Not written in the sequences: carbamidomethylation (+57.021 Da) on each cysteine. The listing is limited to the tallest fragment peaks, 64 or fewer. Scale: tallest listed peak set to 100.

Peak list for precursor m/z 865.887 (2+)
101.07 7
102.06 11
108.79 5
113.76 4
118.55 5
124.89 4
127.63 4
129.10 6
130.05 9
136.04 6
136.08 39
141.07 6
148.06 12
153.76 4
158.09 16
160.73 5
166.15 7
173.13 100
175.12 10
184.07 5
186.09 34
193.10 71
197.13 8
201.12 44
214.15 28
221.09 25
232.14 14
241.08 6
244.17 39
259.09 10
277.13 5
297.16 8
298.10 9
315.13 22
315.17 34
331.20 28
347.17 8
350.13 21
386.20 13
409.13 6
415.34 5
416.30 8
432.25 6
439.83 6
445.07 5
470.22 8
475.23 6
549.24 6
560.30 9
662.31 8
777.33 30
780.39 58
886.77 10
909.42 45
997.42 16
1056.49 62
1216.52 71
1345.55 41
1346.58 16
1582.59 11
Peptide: TVNAECFEGYQTSPK [secure, 99%]
Calculated monoisotopic mass: 1729.7618 Da
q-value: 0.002
Order not fixed by the main ion series: T1-V2, G9-Y10, P14-K15
Explained peaks: Imm-Q at 101.07 | Imm-E at 102.06 | y1-H2O at 129.10 | Imm-Y at 136.08 | internal-NA-CO at 158.09 | a2 at 173.13 | internal-NA at 186.09 | internal-GY-CO at 193.10 | b2 at 201.12 | internal-GY at 221.09 | y2 at 244.17 | b3-H2O at 297.16 | internal-NAE at 315.13 | b3 at 315.17 | y3 at 331.20 | internal-EGY at 350.13 | b4 at 386.20 | y4 at 432.25 | y5 at 560.30 | y7 at 780.39 | y8 at 909.42 | y9 at 1056.49 | y10 at 1216.52 | y11 at 1345.55

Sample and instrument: Source species: Drosophila melanogaster. Recorded for this sample: strain: w1118; material: sperm from seminal vesicles; time: 7 days old; medium: cornmeal medium. enzyme=trypsin. Note that the instrument was Q Exactive.